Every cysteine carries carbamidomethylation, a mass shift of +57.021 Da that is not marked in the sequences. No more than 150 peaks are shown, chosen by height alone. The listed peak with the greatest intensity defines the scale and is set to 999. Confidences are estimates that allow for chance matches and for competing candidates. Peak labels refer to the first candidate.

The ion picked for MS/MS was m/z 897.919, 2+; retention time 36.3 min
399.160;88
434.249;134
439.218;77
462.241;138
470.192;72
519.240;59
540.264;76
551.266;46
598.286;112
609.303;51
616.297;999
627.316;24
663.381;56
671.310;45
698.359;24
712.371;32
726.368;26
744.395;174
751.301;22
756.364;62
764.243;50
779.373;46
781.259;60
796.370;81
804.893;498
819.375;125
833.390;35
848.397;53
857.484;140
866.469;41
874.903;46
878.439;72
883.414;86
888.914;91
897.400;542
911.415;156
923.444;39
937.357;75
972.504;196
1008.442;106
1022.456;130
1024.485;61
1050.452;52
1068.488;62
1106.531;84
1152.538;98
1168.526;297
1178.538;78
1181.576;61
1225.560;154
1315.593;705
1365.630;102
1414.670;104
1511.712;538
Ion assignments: {"439.22": "y3 +YEK", "540.26": "y4 +T", "671.31": "y5 +M", "911.42": "y7 +PE(+14.02)", "1168.53": "y9 +EQ", "1315.59": "y10 +F", "1414.67": "y11 +V", "1511.71": "y12 +P", "804.89": "y13^2 +P", "833.39": "y14^2 +G", "627.32": "b6", "756.36": "b7 +E", "796.37": "y6-H2O", "1022.46": "y8-NH3", "462.24": "b5-H2O", "609.30": "b6-H2O", "1106.53": "b10-H2O", "888.91": "parent-H2O^2"}
Rank 1: EGPPVFEQPE(+14.02)MTYEK
Posterior probability: 0.85
Other candidates: nothing close
Modifications: methylation on E10 | Molecular formula: C81H119N17O27S | Calculated mass: 1793.8182 Da | Intensity explained: 43%

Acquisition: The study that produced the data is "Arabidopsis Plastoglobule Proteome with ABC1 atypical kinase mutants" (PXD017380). In terms of species, the sample is from Arabidopsis thaliana. Experimental condition: strain: Col-0; time: 2.5 weeks growth; medium: soil, 16 hour photoperiod. Protease for the digest: trypsin. Measurements were performed with Q Exactive as the instrument.